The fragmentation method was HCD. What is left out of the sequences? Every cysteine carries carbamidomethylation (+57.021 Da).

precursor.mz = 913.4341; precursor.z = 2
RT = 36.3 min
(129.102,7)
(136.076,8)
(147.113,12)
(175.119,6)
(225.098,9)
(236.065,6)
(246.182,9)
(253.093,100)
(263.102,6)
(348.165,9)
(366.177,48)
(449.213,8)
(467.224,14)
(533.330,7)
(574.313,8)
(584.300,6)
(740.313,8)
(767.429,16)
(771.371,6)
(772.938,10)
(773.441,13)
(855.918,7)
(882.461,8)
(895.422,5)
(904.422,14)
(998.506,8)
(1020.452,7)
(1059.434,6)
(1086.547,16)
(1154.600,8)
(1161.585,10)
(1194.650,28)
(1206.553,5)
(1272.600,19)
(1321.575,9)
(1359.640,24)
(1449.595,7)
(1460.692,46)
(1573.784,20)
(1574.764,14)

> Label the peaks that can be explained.
129.102 -> y1-H2O, 147.113 -> y1, 225.098 -> a2, 246.182 -> y2, 253.093 -> b2, 263.102 -> internal FD, 348.165 -> b3-H2O, 366.177 -> b3, 449.213 -> b4-H2O, 467.224 -> b4, 533.330 -> y5, 740.313 -> b7, 767.429 -> y7, 855.918 -> y16++, 882.461 -> y8, 904.422 -> parent-H2O++, 1059.434 -> b10, 1086.547 -> y10, 1272.600 -> y12, 1359.640 -> y13, 1449.595 -> b14-H2O, 1460.692 -> y14, 1573.784 -> y15

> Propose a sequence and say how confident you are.
DHLTSGEGFDSFSSLVK (0.99)

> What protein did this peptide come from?
Ligand-dependent nuclear receptor-interacting factor 1 (LRIF1, Q5T3J3), residues 589 to 605.

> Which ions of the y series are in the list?
y1, y2, y5, y7, y8, y10, y12, y13, y14, y15 and y16.